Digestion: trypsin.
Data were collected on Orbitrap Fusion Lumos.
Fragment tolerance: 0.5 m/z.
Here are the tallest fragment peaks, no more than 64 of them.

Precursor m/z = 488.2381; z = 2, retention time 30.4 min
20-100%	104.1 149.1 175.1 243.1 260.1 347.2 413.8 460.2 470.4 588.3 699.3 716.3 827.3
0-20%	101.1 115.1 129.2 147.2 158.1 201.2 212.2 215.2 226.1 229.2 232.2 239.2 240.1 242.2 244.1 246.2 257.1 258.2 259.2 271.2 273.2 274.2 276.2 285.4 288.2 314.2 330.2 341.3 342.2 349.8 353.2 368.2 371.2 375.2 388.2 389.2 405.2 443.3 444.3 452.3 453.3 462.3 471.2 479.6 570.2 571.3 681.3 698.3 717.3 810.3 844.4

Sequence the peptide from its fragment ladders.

With m/z 488.2381 and charge 2+, the precursor has a neutral mass of 974.462 Da.

y ladder, read from the C-terminal end, beginning with water plus a proton (19.018):
y1 175.1: +156.1 = R
y3 347.2: +172.1 = a gap that fits A + T, or D + G (order open)
y4 460.2: +113.0 = L/I
y5 588.3: +128.1 = K/Q
y6 716.3: +128.0 = K/Q
y7 844.4: +128.1 = K/Q
Final y -> MH+: 131.1 = M

b series, read from the N-terminus, starting from a proton (1.007):
b2 260.1: +259.1 = a gap that fits C(+57.02) + V, or K/Q + M (order open)
b3 388.2: +128.1 = K/Q

Together the steps give M(K/Q)(K/Q)(K/Q)L(172.1 Da)R, with each open stretch written as its mass. Each L may be isoleucine.

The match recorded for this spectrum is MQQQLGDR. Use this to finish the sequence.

- GD: calculated 172.048, observed 172.1
The whole peptide comes to 974.460 Da, against 974.462 measured.

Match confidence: almost certain
Interpreted peaks:
ion	m/z
y1	175.1
y3	347.2
y4	460.2
y5	588.3
y6	716.3
y7	844.4
b2	260.1
b3	388.2
y1-NH3	158.1
y2-NH3	273.2
y4-NH3	443.3
y5-H2O	570.2
y5-NH3	571.3
y6-H2O	698.3
y6-NH3	699.3
y6-H2O 2+	349.8
y7-NH3	827.3
y7-H2O 2+	413.8
b2-NH3	243.1
b3-NH3	371.2
y6 13C	717.3